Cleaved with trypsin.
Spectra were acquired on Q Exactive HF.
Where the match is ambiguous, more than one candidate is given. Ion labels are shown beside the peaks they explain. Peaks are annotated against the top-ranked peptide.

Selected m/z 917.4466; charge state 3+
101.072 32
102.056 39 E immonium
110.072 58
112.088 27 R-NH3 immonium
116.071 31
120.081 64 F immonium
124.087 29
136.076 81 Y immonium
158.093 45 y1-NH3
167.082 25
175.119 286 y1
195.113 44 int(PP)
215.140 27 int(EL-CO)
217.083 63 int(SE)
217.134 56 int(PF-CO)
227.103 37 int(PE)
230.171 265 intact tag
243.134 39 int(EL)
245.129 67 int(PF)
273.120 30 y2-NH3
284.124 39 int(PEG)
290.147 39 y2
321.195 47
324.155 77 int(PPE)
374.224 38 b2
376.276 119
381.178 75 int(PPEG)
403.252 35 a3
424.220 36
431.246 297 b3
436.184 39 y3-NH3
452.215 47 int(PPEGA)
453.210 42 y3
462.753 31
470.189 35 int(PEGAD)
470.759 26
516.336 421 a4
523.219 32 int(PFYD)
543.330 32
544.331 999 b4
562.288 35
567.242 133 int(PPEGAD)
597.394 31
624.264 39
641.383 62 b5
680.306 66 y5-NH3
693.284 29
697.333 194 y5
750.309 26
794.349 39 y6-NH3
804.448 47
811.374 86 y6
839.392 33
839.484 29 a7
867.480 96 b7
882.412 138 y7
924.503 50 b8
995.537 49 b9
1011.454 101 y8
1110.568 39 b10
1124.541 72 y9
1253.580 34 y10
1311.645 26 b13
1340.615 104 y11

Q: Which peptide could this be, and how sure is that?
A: {"(tmt)-GSGLPPEGADGSGVSELEANPFYDR": "99%"}